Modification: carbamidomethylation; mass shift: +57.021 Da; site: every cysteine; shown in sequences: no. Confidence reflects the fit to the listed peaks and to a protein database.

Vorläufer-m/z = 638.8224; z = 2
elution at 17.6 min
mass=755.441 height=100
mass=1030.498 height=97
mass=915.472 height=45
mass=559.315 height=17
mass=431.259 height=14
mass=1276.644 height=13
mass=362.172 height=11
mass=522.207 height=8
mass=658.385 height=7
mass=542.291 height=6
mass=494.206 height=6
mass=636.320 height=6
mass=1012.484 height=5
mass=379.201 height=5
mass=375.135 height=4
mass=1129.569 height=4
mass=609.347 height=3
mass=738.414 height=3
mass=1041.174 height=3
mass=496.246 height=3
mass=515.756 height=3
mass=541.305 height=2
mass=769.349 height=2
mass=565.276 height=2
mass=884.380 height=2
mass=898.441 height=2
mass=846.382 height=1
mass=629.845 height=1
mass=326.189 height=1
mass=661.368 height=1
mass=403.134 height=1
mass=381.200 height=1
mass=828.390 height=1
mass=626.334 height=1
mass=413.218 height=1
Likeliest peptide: FVDCPVQGNIK
Reliability: very high, 99%
Modified residues: only the fixed ones
Share of listed intensity explained: 91%
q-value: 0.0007
Protein match: Expansin-like EG45 domain-containing protein (P43SY_006843, A0AAD5LCP8)
Residues: 135-145
Precursor neutral mass: 1275.630 Da
Residues whose order the peaks leave open: G8-K11
Annotated peaks: 755.44 y7, 1030.50 y9, 915.47 y8, 559.32 y5, 431.26 y4, 1276.64 p, 362.17 b3, 522.21 b4, 658.39 y6, 542.29 y5-NH3, 494.21 a4, 1012.48 y9-H2O, 375.14 int VDC, 1129.57 y10, 738.41 y7-NH3, 515.76 y9^2, 565.28 y10^2, 898.44 y8-NH3, 846.38 b7, 413.22 int QGNI

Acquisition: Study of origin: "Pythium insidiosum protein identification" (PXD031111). This sample is of Pythium sp. PV So7 origin. Sample details: strain: Pi-S; material: cell-free culture filtrate; medium: Sabouraud dextrose broth; time: 7 days; treatment: 25 °C (ambient temperature). Protein cleavage by trypsin. Instrument of acquisition: Bruker Daltonics micrOTOF series.